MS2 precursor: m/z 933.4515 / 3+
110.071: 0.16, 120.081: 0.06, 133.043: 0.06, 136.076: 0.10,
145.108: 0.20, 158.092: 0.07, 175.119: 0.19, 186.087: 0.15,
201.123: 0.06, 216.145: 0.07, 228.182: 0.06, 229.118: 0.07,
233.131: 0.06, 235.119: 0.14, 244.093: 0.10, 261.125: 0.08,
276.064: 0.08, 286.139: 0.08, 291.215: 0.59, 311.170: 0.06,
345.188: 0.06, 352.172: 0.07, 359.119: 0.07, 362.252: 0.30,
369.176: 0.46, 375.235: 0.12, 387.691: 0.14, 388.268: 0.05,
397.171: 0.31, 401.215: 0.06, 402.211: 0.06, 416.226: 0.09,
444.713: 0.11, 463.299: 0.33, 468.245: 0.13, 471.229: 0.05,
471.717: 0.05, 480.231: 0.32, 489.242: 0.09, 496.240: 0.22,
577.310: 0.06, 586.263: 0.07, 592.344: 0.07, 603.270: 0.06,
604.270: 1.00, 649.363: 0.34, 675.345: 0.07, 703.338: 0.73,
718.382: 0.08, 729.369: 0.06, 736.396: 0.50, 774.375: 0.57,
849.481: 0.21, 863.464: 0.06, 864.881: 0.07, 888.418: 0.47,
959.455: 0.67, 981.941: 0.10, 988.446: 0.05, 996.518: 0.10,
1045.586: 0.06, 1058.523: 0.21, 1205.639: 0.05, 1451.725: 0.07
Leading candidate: [iTRAQ4plex]-AEGSDVANAVLDGADC[Carbamidomethyl]IM[Oxidation]LSGETAK[iTRAQ4plex]
Reliability: 0.99
Could also be: nothing close
Chemical formula: C109[13C]6H192N30[15N]2O44S2
Bond coverage: 18 of 24
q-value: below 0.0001
Measured neutral mass: 2797.333 Da
Residues the ladder does not order: L11-I17
Interpreted peaks:
- immonium C(cam), 133.043
- tag ion, 145.108
- int AN-CO, 158.092
- int AN, 186.087
- int LS, 201.123
- b1, 216.145
- int LD, 229.118
- int IM[Oxidation]-CO, 233.131
- int DGA, 244.093
- int IM[Oxidation], 261.125
- int DC[Carbamidomethyl], 276.064
- int DVA, 286.139
- y1, 291.215
- b2, 345.188
- int DGAD, 359.119
- y2, 362.252
- b3, 402.211
- y3, 463.299
- b4-H2O, 471.229
- b4, 489.242
- b5-H2O, 586.263
- y4, 592.344
- b5, 604.270
- y5, 649.363
- a6, 675.345
- b6, 703.338
- y6-H2O, 718.382
- y6, 736.396
- b7, 774.375
- y7, 849.481
- b8, 888.418
- b9, 959.455
- y8, 996.518
- b10, 1058.523
- y10-CH4SO, 1205.639

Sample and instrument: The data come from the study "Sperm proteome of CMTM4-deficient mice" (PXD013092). Sample: Mus musculus. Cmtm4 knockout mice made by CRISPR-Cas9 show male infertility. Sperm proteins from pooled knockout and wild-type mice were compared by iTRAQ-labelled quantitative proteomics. Sample details: material: sperm; itraq mix: Cmtm4 knockout and wild type. Peptides were produced with trypsin as the protease. Spectrometer: Q Exactive.